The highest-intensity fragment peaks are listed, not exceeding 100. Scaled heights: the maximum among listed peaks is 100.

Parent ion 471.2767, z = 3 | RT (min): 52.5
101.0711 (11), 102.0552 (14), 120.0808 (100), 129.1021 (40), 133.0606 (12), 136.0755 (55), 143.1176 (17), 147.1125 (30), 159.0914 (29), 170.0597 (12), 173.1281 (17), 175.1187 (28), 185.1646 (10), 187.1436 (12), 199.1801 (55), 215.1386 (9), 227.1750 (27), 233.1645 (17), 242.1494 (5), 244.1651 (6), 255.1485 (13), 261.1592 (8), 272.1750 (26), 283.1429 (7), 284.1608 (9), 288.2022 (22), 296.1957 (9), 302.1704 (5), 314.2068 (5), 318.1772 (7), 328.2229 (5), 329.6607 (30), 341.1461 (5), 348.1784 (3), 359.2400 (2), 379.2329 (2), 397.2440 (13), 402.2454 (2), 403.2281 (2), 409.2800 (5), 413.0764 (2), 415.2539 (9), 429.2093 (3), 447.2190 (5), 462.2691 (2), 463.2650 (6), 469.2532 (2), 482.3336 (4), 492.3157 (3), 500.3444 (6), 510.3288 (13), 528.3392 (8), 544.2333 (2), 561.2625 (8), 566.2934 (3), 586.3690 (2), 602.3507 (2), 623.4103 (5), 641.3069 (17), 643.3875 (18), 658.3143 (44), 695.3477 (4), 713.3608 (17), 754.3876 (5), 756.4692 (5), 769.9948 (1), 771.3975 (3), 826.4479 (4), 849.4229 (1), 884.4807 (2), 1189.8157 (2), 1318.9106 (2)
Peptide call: ILTSILLPNENGK
Conf.: confident
Modifications: none
Formula: C63H110N16O20
Calculated monoisotopic mass: 1410.8082 Da
Mass error: +0.0 ppm
Intensity explained: 40%
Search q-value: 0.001
What each peak is: a2 (199.18), y6 (658.31), y1-H2O (129.10), y6++ (329.66), y1 (147.11), b2 (227.18), immonium E (102.06), b4-H2O (397.24), b5-H2O (510.33), SIL-H2O internal (296.20), LTS-H2O internal (284.16), b4 (415.25), y5 (561.26), b5 (528.34), y3 (318.18), a5 (500.34), PNE internal (341.15), LTS internal (302.17), b6-H2O (623.41), y4 (447.22), b3 (328.22), SIL internal (314.21), y7 (771.40), y4-H2O (429.21), y8 (884.48), y5-NH3 (544.23)

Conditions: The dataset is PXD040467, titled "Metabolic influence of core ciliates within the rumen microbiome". Sampled organism(s): Bos taurus. Recorded for this sample: material: rumen fluid; extract: SDS lysate, in-gel tryptic digest. The peptides result from digestion with trypsin. The instrument was Q Exactive HF.